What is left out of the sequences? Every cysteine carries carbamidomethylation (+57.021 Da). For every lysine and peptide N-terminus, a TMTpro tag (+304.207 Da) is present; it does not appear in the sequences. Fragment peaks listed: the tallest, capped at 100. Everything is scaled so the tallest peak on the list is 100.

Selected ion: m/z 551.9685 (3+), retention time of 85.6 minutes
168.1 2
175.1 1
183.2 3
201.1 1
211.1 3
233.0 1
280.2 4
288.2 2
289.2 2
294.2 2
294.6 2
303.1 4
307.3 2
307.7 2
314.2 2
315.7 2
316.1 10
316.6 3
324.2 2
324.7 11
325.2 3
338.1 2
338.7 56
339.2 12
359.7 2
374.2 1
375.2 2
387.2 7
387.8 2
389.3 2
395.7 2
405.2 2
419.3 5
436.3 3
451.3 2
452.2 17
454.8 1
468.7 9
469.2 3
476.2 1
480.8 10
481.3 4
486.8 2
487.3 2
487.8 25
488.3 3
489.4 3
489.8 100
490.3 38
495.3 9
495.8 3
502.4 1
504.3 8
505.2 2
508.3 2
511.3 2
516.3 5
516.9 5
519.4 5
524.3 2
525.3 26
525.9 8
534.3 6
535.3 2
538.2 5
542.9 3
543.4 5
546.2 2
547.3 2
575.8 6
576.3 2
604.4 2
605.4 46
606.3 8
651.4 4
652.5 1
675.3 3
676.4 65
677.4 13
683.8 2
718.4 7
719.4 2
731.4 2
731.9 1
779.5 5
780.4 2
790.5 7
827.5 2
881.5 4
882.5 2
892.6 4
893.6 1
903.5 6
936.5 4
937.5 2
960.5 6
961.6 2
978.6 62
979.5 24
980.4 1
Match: NWAPYLTDTLR
Reliability: high, 99%
Modifications: only the fixed ones | Molecular formula: C70[13C]7H117N17[15N]2O21 | Monoisotopic mass: 1652.8847 Da | Error: -0.6 ppm | Matched intensity: 58% | Cleavages seen: 6 of 10 | Protein's organism: Streptomyces formicae
Assigned peaks:
389.3,y3
504.3,y4
718.4,y6
881.5,y7
978.6,y8
489.8,y8^2
419.3,b1
676.4,b3
338.7,b3^2
936.5,b5
468.7,b5^2
575.8,b7^2
487.3,y4-NH3
480.8,y8-H2O^2
525.3,y9^2 or b6^2
605.4,y5 or b2
505.2,y4 iso1
677.4,b3 iso1
719.4,y6 iso1
882.5,y7 iso1
937.5,b5 iso1
979.5,y8 iso1

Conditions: This sample is of Streptomyces formicae origin. Conditions of this sample: material: whole-cell biomass; medium: SFM agar; time: 5 days growth. The protease used was trypsin. The peptide ions were fragmented by CID; the mass spectrometer was Orbitrap Eclipse. The fragment scans are low resolution (about ±0.5 m/z).